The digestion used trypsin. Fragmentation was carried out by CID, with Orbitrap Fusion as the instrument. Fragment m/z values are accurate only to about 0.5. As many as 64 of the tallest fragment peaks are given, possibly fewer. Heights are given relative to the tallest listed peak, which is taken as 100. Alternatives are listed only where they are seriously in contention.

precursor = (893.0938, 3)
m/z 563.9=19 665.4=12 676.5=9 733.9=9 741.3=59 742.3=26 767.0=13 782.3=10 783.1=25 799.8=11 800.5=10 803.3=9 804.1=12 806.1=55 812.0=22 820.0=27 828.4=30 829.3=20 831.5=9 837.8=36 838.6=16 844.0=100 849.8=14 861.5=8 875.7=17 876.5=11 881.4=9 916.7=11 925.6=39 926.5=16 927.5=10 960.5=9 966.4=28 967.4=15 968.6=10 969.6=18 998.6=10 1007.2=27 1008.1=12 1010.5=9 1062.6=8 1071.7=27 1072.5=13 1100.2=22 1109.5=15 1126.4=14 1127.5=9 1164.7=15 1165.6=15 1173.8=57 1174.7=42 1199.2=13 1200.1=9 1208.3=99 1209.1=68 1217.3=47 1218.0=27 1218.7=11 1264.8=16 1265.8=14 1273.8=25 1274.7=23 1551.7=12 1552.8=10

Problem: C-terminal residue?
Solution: L/I, leucine or isoleucine.

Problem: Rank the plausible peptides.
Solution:
  HSQTTDAPQC(+57.02)PQGTLQVYEGFSLL | 99%

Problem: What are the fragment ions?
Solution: b(10)^2 563.9, y(6) 665.4, b(12)^2 676.5, b(7) 741.3, b(7) isotope 742.3, b(15)^2 812.0, y(7) 828.4, y(7) isotope 829.3, b(17)^2 925.6, b(9) 966.4, b(9) isotope 967.4, b(18)^2 1007.2, b(19)^2 1071.7, b(20)^2 1100.2, b(10) 1126.4, b(10) isotope 1127.5, b(21)-18^2 1164.7, b(21)^2 1173.8, b(22)-18^2 1208.3, b(22)^2 1217.3, b(23)^2 1273.8, y(14) 1551.7, y(14) isotope 1552.8

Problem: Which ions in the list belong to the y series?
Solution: y6, y7 and y14.

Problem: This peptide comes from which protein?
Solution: Collagen alpha-5(IV) chain (COL4A5, P29400), residues 1467 to 1490.

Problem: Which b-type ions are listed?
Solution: b7, b9, b10, b12, b15, b17, b18, b19, b20, b21, b22 and b23.

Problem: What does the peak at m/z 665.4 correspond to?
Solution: The peak at m/z 665.4 is y(6): the last 6 residues (EGFSLL), charge 1+.